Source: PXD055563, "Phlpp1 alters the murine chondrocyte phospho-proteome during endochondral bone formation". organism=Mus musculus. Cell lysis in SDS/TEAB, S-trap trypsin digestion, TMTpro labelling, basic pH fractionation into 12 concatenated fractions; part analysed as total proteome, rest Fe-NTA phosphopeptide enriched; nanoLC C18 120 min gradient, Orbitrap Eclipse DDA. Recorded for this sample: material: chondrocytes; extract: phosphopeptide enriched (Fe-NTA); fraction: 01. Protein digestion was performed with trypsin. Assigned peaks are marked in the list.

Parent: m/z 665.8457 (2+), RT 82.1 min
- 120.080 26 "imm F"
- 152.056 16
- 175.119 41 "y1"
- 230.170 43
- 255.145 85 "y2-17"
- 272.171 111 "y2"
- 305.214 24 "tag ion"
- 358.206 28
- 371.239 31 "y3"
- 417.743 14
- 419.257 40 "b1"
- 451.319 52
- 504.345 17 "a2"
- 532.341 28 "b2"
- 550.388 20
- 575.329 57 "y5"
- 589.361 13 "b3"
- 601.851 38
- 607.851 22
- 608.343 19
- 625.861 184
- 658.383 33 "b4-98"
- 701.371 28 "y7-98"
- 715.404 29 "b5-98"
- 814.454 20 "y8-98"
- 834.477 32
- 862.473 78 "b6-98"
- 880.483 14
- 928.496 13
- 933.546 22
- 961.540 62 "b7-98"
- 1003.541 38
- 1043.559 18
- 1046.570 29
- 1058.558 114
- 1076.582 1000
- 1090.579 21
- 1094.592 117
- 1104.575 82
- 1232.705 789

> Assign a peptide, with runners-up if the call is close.
* [TMTpro]-NIGS[Phospho]GFVPR - 0.99

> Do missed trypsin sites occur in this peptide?
Count: 0.

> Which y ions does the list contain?
y1, y2, y3 and y5.

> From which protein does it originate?
Mitogen-activated protein kinase kinase kinase 8 (Map3k8, Q07174), residues 138 to 146.